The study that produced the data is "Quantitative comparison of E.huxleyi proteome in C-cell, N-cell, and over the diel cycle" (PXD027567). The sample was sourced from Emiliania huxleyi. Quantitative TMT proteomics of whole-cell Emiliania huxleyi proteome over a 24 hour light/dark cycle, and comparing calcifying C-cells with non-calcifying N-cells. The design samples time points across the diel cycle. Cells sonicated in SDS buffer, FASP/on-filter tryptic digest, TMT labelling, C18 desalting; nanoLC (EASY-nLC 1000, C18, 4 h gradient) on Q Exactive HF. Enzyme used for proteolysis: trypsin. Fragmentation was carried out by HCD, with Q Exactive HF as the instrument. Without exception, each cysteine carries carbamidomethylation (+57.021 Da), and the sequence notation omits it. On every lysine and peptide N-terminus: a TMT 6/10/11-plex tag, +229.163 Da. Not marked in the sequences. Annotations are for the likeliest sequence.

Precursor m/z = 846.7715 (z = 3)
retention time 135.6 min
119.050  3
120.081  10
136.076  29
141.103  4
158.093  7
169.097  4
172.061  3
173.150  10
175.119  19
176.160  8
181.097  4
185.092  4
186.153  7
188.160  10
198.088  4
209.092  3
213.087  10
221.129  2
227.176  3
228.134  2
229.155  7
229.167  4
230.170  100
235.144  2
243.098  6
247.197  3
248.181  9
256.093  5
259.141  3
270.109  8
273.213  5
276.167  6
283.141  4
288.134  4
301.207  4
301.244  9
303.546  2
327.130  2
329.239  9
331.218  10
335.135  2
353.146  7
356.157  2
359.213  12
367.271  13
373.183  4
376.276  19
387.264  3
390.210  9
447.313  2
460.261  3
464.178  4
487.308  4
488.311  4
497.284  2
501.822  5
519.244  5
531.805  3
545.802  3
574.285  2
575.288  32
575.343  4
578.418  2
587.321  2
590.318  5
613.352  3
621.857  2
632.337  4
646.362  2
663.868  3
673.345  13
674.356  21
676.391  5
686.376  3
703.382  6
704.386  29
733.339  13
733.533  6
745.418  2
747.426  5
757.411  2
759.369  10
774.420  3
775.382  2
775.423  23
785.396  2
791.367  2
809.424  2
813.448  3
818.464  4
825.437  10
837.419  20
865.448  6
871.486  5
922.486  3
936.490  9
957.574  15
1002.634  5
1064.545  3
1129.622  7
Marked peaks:
158.093: y1-NH3
175.119: y1
230.170: cleaved tag
259.141: y2-NH3
276.167: y2
331.218: a1
359.213: b1
373.183: y3-NH3
390.210: y3
519.244: b2
545.802: b5++
590.318: a3
632.337: y5
733.339: b4
745.418: y6
791.367: b10++
825.437: p-CH4SO+++
957.574: y8
1129.622: y10
First choice: ECVDKM(+15.99)GDGDVLLLENTR
Reliability: confident, 99%
Calculated monoisotopic mass: 2537.2871 Da | Share of listed intensity explained: 31% | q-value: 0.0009 | Precursor neutral mass: 2537.293 Da